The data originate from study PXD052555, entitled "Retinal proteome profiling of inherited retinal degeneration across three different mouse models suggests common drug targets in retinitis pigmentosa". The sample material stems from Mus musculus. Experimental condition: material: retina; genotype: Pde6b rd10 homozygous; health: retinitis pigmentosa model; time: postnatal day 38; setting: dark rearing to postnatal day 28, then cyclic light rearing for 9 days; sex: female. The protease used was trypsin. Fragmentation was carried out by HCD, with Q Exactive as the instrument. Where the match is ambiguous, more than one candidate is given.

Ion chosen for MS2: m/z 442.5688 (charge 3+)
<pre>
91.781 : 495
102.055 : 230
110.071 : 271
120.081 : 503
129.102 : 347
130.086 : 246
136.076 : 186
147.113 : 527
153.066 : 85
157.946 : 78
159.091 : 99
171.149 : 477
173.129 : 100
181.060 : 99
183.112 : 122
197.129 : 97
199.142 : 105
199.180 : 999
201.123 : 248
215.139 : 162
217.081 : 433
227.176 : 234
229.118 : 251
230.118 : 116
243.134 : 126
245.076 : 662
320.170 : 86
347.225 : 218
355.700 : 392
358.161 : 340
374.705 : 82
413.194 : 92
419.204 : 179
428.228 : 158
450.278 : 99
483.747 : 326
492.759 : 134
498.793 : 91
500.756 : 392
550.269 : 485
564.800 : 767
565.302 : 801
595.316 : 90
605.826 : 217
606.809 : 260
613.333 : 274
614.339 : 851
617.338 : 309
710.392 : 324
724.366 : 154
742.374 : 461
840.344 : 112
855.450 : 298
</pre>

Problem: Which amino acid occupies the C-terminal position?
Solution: Lysine (K).

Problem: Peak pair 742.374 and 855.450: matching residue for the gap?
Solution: Subtraction gives 113.076, which matches the residue mass of leucine or isoleucine (L/I) (113.084).

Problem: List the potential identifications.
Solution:
1) ILDEIEEHSIK [99%]

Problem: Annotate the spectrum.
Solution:
102.055 → immonium E
110.071 → immonium H
129.102 → y1-H2O
130.086 → y1-NH3
147.113 → y1
199.180 → a2
227.176 → b2
347.225 → y3
358.161 → int. LDE
428.228 → y7^2+
483.747 → y8-H2O^2+
492.759 → y8^2+
550.269 → y9^2+
595.316 → y5-H2O
606.809 → y10^2+
613.333 → y5
724.366 → y6-H2O
742.374 → y6
855.450 → y7

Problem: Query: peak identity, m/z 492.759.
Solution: Assignment for m/z 492.759: y8^2+, i.e. the last 8 residues (EIEEHSIK), charge 2+.

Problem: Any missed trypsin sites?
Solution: No, none.

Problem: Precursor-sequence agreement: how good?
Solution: The calculated m/z is 442.5698, so the error is -2.2 ppm.

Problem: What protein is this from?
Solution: Septin-2 (Septin2, P42208), residues 199 to 209.